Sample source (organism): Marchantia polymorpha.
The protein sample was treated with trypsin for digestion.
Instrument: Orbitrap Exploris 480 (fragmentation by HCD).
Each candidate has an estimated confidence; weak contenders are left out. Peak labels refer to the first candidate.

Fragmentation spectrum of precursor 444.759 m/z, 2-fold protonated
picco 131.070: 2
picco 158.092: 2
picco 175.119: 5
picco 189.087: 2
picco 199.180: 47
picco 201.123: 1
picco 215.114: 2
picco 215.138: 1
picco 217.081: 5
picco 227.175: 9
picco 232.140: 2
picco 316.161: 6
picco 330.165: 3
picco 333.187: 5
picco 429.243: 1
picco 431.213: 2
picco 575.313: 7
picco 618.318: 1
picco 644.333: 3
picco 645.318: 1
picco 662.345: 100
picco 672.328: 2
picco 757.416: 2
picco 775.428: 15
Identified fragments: 175.119 = y1, 232.140 = y2, 333.187 = y3, 575.313 = y5, 662.345 = y6, 775.428 = y7, 227.175 = b2, 158.092 = y1-NH3, 215.114 = y2-NH3, 316.161 = y3-NH3, 429.243 = y4-NH3, 644.333 = y6-H2O, 645.318 = y6-NH3, 757.416 = y7-H2O, 199.180 = a2, 189.087 = int(SE-CO), 201.123 = int(IS), 215.138 = int(IT), 217.081 = int(SE), 330.165 = int(ISE), 431.213 = int(SEIT)
Suggested sequence: IISEITGR
Chance of being right: 0.99
Close rivals: none
PTMs: none | Molecular formula: C38H69N11O13 | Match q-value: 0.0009 | Protein: ATP-dependent Clp protease proteolytic subunit (AXG93_154s1140, A0A176VID4) | Neutral mass: 887.503 Da